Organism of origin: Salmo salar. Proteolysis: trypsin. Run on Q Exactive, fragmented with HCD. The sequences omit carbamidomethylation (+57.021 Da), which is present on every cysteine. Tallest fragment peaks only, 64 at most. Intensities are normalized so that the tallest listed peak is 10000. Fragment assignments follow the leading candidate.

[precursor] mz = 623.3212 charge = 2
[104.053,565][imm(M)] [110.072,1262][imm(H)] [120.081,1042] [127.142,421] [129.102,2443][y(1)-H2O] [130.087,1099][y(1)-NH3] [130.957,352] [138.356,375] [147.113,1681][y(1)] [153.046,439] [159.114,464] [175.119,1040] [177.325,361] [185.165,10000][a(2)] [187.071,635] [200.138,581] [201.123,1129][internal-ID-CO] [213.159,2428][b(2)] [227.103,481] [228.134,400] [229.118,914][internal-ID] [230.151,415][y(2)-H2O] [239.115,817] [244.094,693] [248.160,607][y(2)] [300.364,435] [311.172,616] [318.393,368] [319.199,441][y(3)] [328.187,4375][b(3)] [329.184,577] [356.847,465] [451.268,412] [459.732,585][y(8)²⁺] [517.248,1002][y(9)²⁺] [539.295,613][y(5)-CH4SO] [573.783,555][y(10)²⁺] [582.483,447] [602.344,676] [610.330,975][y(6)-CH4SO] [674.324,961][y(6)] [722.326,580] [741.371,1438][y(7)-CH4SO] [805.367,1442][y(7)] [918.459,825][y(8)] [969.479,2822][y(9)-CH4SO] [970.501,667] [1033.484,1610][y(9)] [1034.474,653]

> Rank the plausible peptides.
1. VIDLMAHM[Oxidation]ATK (confidence 90%)
2. VIDLM[Oxidation]AHMATK (confidence 10%)

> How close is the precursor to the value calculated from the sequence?
The expected m/z is 623.3201, making the error +1.7 ppm.

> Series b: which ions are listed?
b2 and b3.